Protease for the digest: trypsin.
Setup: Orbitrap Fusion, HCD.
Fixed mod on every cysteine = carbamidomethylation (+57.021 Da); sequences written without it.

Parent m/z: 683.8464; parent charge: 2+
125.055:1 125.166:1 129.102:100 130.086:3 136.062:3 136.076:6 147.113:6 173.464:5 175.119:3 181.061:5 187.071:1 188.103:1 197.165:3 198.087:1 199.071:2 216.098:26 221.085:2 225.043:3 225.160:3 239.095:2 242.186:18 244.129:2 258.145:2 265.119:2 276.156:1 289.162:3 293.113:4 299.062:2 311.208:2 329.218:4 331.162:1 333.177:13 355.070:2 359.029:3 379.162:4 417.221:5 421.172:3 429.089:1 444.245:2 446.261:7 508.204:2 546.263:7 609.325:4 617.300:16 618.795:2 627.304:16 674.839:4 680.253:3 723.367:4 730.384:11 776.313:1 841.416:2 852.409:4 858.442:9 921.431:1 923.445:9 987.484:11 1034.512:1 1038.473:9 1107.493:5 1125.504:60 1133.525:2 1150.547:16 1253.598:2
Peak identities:
y1 +K: 147.113
y2 +E: 276.156
y3 +G: 333.177
y4 +L: 446.261
y5 +Y: 609.325
y6 +N: 723.367
y7 +E: 852.409
y8 +A: 923.445
y9 +D: 1038.473
y10 +S: 1125.504
y11 +K: 1253.598
y11^2: 627.304
b2 +LK: 242.186
b3 +S: 329.218
b4 +D: 444.245
b8: 921.431
b9 +L: 1034.512
y1-H2O: 129.102
y1-NH3: 130.086
y2-H2O: 258.145
y10-H2O: 1107.493
y11-NH3^2: 618.795
b2-NH3: 225.160
b3-H2O: 311.208
precursor-H2O^2: 674.839
int. DA: 187.071
int. KSD: 331.162
imm. Y: 136.076
Interpretation: LKSDAENYLGEK, 0.99
Calculated mass: 1365.6776 Da | Bonds covered: 11 of 11 | Precursor neutral mass: 1365.678 Da | Stretches of unproven order: none